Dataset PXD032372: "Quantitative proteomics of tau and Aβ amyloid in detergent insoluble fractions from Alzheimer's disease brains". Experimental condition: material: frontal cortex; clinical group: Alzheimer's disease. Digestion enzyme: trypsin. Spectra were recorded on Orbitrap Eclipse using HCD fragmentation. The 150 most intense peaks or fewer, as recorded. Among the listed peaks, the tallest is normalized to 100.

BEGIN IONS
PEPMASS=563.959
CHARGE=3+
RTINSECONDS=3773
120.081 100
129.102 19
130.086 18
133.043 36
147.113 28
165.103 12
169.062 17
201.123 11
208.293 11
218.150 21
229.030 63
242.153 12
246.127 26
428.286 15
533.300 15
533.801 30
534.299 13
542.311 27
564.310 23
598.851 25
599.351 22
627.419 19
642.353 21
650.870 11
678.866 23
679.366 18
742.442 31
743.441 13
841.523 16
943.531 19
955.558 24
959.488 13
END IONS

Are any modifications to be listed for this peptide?
Yes; carbamidomethylation on C4.

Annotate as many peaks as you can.
120.081: immonium F
129.102: y1-18
130.086: y1-17
133.043: immonium C(cam)
147.113: y1
169.062: b2-18
201.123: y2-17
218.150: y2
428.286: y4
533.300: y10-18^2+
533.801: y10-17^2+
534.299: y10-17^2+ isotope
542.311: y10^2+
598.851: y11^2+
599.351: y11^2+ isotope
627.419: y6
678.866: y12^2+
679.366: y12^2+ isotope
742.442: y7
743.441: y7 isotope
841.523: y8
955.558: y9

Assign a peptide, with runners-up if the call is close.
EGFC[Carbamidomethyl]LQNVDKAPLAK - 0.99

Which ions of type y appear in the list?
y1, y2, y4, y6, y7, y8, y9, y10, y11 and y12.